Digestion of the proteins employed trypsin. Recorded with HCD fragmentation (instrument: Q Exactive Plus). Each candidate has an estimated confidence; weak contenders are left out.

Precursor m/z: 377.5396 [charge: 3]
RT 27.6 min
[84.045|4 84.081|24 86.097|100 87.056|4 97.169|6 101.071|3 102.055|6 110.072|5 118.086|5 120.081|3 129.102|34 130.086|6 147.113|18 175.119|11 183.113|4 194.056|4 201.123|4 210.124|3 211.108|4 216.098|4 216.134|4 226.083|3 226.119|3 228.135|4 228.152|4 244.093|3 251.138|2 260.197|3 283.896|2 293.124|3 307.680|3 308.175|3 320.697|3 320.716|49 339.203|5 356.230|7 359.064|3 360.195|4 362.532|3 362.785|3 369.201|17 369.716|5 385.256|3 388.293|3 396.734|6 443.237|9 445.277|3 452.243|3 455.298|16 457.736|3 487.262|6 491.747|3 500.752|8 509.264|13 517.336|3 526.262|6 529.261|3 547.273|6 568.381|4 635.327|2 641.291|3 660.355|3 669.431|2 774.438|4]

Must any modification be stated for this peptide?
Nope.

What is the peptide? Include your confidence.
INEQEEKIK
Estimated confidence: 99%

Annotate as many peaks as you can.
[(84.05, "Imm-E-H2O"), (84.08, "Imm-K-NH3"), (86.10, "Imm-L/I"), (87.06, "Imm-N"), (101.07, "Imm-Q"), (102.06, "Imm-E"), (129.10, "y1-H2O"), (130.09, "y1-NH3"), (147.11, "y1"), (210.12, "b2-H2O"), (211.11, "b2-NH3"), (228.14, "b2"), (260.20, "y2"), (388.29, "y3"), (443.24, "y7-H2O++"), (452.24, "y7++"), (500.75, "y8-NH3++"), (509.26, "y8++"), (517.34, "y4"), (774.44, "y6")]

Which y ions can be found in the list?
y1, y2, y3, y4, y6, y7 and y8.

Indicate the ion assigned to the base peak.
m/z 86.097: Imm-L/I, the immonium ion of leucine or isoleucine.